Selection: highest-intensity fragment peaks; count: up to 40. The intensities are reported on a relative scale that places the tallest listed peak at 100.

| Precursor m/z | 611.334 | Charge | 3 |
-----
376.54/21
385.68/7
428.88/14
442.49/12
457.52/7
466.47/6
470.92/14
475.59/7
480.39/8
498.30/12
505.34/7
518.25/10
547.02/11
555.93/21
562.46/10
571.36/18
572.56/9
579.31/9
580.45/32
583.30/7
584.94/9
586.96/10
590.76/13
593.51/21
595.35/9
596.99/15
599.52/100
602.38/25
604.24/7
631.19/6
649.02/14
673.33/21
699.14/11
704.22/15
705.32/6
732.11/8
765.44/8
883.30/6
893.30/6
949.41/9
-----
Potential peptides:
- (tmt)-TIQTPIGSTWNTQR, 90%
PTMs: a TMT 6/10/11-plex tag on the N-terminus
Monoisotopic mass: 1830.9791 Da
Explained intensity: 33%
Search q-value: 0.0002
Neutral mass: 1830.980 Da
Identified fragments:
518.25 y4
704.22 y5
949.41 y8
580.45 y10^2
673.33 b4
385.68 b5^2
470.92 b7^2
765.44 b12^2
571.36 y10-H2O^2
505.34 b8-H2O^2
555.93 b9-H2O^2
649.02 b10-H2O^2
705.32 y5 13C

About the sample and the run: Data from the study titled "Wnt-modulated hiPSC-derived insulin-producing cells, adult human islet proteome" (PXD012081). This sample is of Homo sapiens origin. Sample details: run type: fraction series; material: hiPSC-derived pancreatic endocrine cells and adult pancreatic islets (mixed in TMT pool); extract: basic pH reversed-phase peptide fraction. The proteins underwent trypsin digestion. Instrument used: Orbitrap Fusion. Fragmentation used: CID. Low-resolution MS/MS; allow 0.5 m/z on fragment masses.